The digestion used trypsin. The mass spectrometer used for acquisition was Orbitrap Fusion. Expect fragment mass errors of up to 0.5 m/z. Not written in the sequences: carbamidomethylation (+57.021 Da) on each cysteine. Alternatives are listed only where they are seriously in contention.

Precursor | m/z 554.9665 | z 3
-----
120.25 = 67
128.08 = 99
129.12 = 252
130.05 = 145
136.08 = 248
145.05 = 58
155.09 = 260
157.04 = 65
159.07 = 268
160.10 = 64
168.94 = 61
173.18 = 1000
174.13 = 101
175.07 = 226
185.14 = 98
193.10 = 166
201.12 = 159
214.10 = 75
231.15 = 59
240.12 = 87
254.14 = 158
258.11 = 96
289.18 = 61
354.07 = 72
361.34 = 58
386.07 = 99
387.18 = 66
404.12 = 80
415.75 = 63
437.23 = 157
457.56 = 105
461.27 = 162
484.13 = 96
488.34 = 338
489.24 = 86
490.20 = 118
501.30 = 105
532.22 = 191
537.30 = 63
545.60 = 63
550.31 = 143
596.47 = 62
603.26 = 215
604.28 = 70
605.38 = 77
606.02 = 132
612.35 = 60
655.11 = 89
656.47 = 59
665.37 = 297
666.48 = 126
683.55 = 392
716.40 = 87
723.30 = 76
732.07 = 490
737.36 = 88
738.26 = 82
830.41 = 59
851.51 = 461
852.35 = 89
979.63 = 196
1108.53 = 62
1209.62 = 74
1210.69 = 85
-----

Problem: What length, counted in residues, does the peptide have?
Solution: Length: 14 residues.

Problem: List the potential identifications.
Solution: SIPGVTEKWDLYVR
How sure: confident

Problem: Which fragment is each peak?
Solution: 136.08 Y immonium; 157.04 y1-H2O; 159.07 W immonium; 173.18 a2; 175.07 y1; 201.12 b2; 404.12 y9^3; 437.23 y3; 488.34 y12^3; 490.20 y7^2; 532.22 y4-H2O; 537.30 b6-H2O; 550.31 y4; 596.47 y9-H2O^2; 655.11 y10^2; 665.37 y5; 666.48 y5 13C; 683.55 y11^2; 732.07 y12^2; 851.51 y6; 852.35 y6 13C; 979.63 y7; 1108.53 y8; 1209.62 y9